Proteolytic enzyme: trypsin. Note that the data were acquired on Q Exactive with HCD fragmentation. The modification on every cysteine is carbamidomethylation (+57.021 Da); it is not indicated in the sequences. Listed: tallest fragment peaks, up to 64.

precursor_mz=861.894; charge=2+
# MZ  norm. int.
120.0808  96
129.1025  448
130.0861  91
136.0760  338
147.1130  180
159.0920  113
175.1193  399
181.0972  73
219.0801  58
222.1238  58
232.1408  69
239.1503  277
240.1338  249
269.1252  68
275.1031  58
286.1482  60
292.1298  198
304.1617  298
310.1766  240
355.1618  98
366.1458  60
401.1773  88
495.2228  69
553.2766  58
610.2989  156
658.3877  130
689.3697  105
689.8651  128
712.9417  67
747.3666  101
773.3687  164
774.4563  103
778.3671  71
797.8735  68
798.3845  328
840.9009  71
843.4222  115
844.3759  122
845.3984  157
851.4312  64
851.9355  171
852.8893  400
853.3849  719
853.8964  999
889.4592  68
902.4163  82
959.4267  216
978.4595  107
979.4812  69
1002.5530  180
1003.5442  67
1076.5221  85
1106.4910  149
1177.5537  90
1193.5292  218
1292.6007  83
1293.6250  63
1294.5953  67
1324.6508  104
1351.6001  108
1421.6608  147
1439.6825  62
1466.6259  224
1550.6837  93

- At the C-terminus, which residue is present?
  K, that is, lysine.

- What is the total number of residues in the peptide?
  Length: 15 residues.

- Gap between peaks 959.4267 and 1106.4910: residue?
  That is a gap of 147.0643, so it matches phenylalanine (F) (residue mass 147.0684).

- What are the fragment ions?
  147.1130 → y1
310.1766 → y2
553.2766 → y4
610.2989 → y5
773.3687 → y6
902.4163 → y7
959.4267 → y8
1106.4910 → y9
1193.5292 → y10
1351.6001 → y12
1466.6259 → y13
129.1025 → y1-H2O
130.0861 → y1-NH3
239.1503 → b2-H2O
240.1338 → b2-NH3
355.1618 → b3-NH3
852.8893 → precursor-H2O(2+)
853.3849 → precursor-NH3(2+)
292.1298 → int SFG
120.0808 → immonium F
136.0760 → immonium Y
159.0920 → immonium W

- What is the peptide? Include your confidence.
  #1 QKDGTSFGEYGGWYK [0.99]

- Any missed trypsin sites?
  No cut occurred after K2, so the count is 1.

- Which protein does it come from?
  Kinesin light chain 1 (KLC1, Q07866, Homo sapiens), residues 440 to 454.